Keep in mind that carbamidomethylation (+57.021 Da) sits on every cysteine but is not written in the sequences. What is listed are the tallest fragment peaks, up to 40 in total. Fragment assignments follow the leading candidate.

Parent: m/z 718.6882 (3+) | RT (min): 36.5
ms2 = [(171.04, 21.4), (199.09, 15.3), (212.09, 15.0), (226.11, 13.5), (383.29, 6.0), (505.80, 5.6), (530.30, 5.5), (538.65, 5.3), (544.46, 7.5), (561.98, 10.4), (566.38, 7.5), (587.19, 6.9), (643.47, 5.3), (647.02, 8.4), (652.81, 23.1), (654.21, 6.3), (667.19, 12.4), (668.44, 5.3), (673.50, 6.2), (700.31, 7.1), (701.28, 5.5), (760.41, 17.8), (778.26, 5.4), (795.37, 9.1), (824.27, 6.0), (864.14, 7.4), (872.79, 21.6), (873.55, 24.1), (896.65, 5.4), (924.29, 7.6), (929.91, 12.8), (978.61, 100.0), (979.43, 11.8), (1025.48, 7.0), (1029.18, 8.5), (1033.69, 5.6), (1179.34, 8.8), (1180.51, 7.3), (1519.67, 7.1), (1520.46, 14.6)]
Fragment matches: 566.38 -> y5; 667.19 -> y6; 795.37 -> y7; 924.29 -> y8; 1025.48 -> y9; 561.98 -> y10++; 1179.34 -> y11; 1519.67 -> y14; 760.41 -> y14++; 824.27 -> y15++; 872.79 -> y16++; 929.91 -> y17++; 978.61 -> y18++; 652.81 -> y18+++; 1029.18 -> y19++; 199.09 -> b2; 778.26 -> y7-NH3; 864.14 -> y16-H2O++; 171.04 -> a2; 1180.51 -> y11 13C
Sequence: PTPNPKPQDGPTEQTGQFSK
Estimated probability: 0.99
Other possibilities: none in contention
Mods: none | Theoretical neutral mass: 2153.0389 Da | Precursor error: +1.8 ppm | Matched intensity: 65% | Cleavages seen: 13 of 19 | Measured neutral mass: 2153.043 Da | Order not fixed by the main ion series: P7-D9, G16-K20

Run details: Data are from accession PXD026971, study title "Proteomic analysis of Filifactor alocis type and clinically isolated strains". In terms of species, the sample is from Filifactor alocis. Sample conditions: material: cells; medium: fastidious anaerobe agar; time: 3 days; extract: tryptic digest (PreOmics iST). The proteins underwent trypsin digestion. Spectra were recorded on Orbitrap Fusion using HCD fragmentation. Low-resolution MS/MS; allow 0.5 m/z on fragment masses.